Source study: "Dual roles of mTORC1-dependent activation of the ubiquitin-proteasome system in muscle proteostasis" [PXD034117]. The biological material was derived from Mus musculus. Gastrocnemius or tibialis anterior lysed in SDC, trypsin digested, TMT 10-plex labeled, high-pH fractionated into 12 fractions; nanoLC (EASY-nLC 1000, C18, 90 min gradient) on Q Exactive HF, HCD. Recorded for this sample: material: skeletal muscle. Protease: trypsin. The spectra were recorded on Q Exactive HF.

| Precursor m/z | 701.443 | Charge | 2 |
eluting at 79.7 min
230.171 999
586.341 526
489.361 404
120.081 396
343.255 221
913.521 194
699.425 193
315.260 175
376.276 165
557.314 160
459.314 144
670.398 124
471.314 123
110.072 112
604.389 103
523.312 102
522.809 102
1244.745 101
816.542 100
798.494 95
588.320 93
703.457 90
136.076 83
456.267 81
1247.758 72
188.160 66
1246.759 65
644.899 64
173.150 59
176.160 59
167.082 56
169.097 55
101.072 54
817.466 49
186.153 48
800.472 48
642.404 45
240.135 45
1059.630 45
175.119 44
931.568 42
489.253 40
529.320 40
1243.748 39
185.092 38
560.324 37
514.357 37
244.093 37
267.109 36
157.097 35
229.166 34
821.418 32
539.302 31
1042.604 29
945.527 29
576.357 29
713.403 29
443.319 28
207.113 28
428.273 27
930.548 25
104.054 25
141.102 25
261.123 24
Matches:
1) (+229.16)-LQDLVDIK(+229.16)	more likely than not
2) (+229.16)-LQDLDVIK(+229.16)	less likely
Neutral mass: 1400.871 Da
Fragment annotation for the first candidate: 230.171 (whole tag) | 586.341 (b3) | 489.361 (y2) | 343.255 (b1) | 913.521 (b6) | 699.425 (b4) | 315.260 (a1) | 376.276 (y1) | 471.314 (b2) | 604.389 (y3) | 816.542 (y5) | 798.494 (b5) | 703.457 (y4) | 101.072 (Imm-Q) | 1059.630 (y7) | 931.568 (y6) | 1042.604 (y7-NH3) | 443.319 (a2)